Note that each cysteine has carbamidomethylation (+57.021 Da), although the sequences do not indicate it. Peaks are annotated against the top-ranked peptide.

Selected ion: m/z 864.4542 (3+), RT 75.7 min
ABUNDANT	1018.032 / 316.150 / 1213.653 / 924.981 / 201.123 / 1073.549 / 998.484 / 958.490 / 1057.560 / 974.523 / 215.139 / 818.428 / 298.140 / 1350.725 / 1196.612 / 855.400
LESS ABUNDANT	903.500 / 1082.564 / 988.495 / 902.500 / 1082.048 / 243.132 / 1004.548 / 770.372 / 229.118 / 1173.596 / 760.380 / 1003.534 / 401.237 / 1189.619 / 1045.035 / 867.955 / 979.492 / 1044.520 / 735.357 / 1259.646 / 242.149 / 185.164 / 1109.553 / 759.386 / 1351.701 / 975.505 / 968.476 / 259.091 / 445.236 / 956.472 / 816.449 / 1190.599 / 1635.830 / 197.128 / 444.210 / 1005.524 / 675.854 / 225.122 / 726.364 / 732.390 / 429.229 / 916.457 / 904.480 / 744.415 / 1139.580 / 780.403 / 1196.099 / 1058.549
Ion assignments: 759.39: y6+ | 958.49: y8+ +AQ | 1057.56: y9+ +V | 1213.65: y11+ +GV | 1350.73: y12+ +H | 675.85: y12++ | 732.39: y13++ +L | 1635.83: y15+ +GD | 818.43: y15++ | 867.96: y16++ +V | 924.98: y17++ +N | 974.52: y18++ +V | 1018.03: y19++ +S | 1082.05: y20++ +Q | 1196.10: y22++ +DL | 201.12: b2+ +LS | 316.15: b3+ +D | 429.23: b4+ +L | 1196.61: y11-NH3+ | 916.46: y17-NH3++ | 1073.55: y20-NH3++ | 298.14: b3-H2O+ | 726.36: b7-NH3+ | 401.24: a4+ | 229.12: internal DL | 242.15: internal LQ | 444.21: internal SDLQ
Peptide call: LSDLQSVNVGDLHGVVAQQDDLIR
Assignment confidence: confident, 99%
Not ruled out: none
Theoretical neutral mass: 2590.3351 Da
Matched intensity: 55%
Bonds covered: 14 of 23
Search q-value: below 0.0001
Observed mass: 2590.341 Da

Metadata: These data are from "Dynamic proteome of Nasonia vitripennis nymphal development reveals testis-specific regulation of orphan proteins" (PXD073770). Material from Nasonia vitripennis was analysed. The peptides result from digestion with trypsin. MS/MS acquired on Q Exactive HF.